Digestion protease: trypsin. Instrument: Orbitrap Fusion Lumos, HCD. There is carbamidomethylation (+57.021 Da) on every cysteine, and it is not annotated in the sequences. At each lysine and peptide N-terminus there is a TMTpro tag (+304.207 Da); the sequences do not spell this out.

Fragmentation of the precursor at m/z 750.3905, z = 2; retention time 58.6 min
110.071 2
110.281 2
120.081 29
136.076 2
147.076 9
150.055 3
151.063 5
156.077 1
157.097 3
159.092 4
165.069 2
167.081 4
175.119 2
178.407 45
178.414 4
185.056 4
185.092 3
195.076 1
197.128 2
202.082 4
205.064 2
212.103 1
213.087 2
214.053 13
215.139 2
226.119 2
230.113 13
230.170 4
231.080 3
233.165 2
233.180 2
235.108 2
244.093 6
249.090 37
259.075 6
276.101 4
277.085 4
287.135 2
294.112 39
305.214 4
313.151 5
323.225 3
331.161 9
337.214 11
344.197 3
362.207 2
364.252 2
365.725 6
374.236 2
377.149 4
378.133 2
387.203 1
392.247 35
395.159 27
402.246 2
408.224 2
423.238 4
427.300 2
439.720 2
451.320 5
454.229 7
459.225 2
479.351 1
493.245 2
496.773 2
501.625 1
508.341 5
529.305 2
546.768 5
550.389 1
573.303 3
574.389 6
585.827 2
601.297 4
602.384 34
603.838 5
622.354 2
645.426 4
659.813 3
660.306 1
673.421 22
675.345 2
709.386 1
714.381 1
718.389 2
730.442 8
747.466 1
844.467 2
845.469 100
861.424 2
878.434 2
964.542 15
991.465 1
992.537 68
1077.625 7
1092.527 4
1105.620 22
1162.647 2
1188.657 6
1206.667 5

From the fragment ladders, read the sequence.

The precursor sits at m/z 750.3905 with charge 2+, so the neutral mass is 1498.766 Da.

Start at 19.018 (water plus a proton) and follow the y series from the C-terminus:
y1 147.076: +128.058 = Q
y2 294.112: +147.036 = M(+15.99)
y3 395.159: +101.047 = T
How far from the last y ion to MH+? 1104.61 = residues not identified by this step

b ladder, read from the N-terminal end, beginning with a proton (1.007):
b1 392.247: +391.240 = S with the terminal +304.21
b3 602.384: +210.137 = a gap that may be L/I + P (this step gives no order)
b4 673.421: +71.037 = A
b5 730.442: +57.021 = G
b6 845.469: +115.027 = D
b7 992.537: +147.068 = F
b8 1105.620: +113.083 = L/I
b9 1206.667: +101.047 = T
Difference between MH+ less water and the last b ion: 275.10 = a gap that may be M(+15.99) + Q (this step gives no order)

Partial sequence: S<210.137>AGDFLTM[Oxidation]Q. L stands for leucine or isoleucine, which have the same mass.

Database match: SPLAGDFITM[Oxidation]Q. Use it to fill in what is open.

210.137 = PL (calculated 210.137)
Peptide mass: 1498.766 Da (calculated).

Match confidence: 99%
Fragment annotation: 120.081 -> F immonium | 147.076 -> y1 | 197.128 -> internal-IT-H2O | 215.139 -> internal-IT | 230.113 -> y2-CH4SO | 231.080 -> internal-TM[Oxidation]-H2O | 244.093 -> internal-AGD | 249.090 -> internal-TM[Oxidation] | 276.101 -> y2-H2O | 277.085 -> y2-NH3 | 294.112 -> y2 | 305.214 -> intact tag | 331.161 -> y3-CH4SO | 344.197 -> internal-FIT-H2O | 362.207 -> internal-FIT | 364.252 -> a1 | 377.149 -> y3-H2O | 378.133 -> y3-NH3 | 392.247 -> b1 | 395.159 -> y3 | 454.229 -> internal-PLAGD | 574.389 -> a3 | 601.297 -> internal-PLAGDF | 602.384 -> b3 | 645.426 -> a4 | 673.421 -> b4 | 718.389 -> precursor-CH4SO^2+ | 730.442 -> b5 | 845.469 -> b6 | 964.542 -> a7 | 992.537 -> b7 | 1077.625 -> a8 | 1105.620 -> b8 | 1188.657 -> b9-H2O | 1206.667 -> b9